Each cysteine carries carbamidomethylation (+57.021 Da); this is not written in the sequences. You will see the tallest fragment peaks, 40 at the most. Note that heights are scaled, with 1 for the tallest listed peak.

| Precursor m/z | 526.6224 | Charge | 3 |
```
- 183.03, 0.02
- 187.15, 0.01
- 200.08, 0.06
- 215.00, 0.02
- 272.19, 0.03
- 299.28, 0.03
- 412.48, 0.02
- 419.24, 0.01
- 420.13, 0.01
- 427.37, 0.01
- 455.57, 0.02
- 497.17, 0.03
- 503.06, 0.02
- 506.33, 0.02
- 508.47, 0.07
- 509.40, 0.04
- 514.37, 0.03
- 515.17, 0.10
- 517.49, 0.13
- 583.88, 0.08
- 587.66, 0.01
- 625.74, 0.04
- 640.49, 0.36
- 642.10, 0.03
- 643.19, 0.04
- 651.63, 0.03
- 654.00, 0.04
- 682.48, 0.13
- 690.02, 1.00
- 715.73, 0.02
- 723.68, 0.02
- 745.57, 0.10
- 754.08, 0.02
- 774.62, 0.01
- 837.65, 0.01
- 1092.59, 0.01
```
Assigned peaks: 200.08 (b2+) | 299.28 (b3+) | 503.06 (y14+++) | 583.88 (y11++) | 640.49 (y12++) | 690.02 (y13++)
Possible peptides:
1. AQVILSEFEASAGKK (probable)
Modifications: none
Chemical formula: C70H116N18O23
Calculated monoisotopic mass: 1576.8461 Da
Matched intensity: 59%
Cleavages seen: 4 of 14
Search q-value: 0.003

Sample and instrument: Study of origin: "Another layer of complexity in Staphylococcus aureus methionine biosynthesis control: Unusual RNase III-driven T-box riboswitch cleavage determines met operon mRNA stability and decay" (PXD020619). The sample material stems from Staphylococcus aureus subsp. aureus str. Newman. Sample details: strain: Newman; material: cells; medium: chemically defined medium without methionine; treatment: methionine addition after methionine deprivation; dose: 10 mM methionine. Cleavage enzyme: trypsin. Expect fragment mass errors of up to 0.5 m/z.